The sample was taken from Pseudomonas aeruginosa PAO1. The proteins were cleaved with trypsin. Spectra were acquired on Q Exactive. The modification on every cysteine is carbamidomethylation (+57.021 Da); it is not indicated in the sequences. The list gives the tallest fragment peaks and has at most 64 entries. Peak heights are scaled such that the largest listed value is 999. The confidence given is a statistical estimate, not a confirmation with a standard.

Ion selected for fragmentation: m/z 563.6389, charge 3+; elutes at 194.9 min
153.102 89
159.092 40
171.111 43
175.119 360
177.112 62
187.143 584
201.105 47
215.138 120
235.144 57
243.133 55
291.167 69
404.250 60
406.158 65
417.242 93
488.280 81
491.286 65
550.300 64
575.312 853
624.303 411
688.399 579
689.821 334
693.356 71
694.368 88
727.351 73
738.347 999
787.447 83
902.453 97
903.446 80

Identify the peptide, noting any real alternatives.
LGWEGPVYVISALER
Reliability: 99%

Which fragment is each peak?
  575.31 y5
  688.40 y6
  175.12 y1
  417.24 y3
  153.10 b2-H2O
  488.28 y4
  171.11 b2
  159.09 imm W

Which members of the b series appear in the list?
b2.

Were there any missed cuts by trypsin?
No missed sites.

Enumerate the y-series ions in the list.
y1, y3, y4, y5 and y6.

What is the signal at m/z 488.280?
The peak at m/z 488.280 is y4: the last 4 residues (ALER), charge 1+.